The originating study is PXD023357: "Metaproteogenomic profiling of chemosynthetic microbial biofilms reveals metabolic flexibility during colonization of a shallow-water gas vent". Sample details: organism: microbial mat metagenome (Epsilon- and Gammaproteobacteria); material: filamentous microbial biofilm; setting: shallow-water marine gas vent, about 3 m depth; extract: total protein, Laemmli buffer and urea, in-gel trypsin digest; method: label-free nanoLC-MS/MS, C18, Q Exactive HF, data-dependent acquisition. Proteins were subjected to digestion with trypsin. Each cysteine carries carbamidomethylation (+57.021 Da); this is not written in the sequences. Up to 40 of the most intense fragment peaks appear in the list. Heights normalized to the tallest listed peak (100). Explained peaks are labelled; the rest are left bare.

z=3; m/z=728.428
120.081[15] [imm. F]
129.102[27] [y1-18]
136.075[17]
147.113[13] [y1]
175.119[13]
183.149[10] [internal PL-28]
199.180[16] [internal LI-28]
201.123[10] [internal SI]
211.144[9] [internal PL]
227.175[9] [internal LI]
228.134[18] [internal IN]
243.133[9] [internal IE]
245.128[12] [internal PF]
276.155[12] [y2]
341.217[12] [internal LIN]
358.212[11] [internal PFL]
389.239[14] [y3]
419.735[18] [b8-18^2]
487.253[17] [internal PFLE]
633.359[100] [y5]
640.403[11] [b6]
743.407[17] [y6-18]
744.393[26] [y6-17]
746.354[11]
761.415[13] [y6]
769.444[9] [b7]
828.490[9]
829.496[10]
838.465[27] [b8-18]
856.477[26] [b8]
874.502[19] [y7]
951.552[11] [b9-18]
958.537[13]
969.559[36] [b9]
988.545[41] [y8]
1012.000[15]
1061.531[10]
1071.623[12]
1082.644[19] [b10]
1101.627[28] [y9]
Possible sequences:
1. TSKPLIESILINLQPFLEK, 99%
PTMs: none | Elemental formula: C102H171N23O29 | Intensity explained: 85% | Bond coverage: 12 of 18 | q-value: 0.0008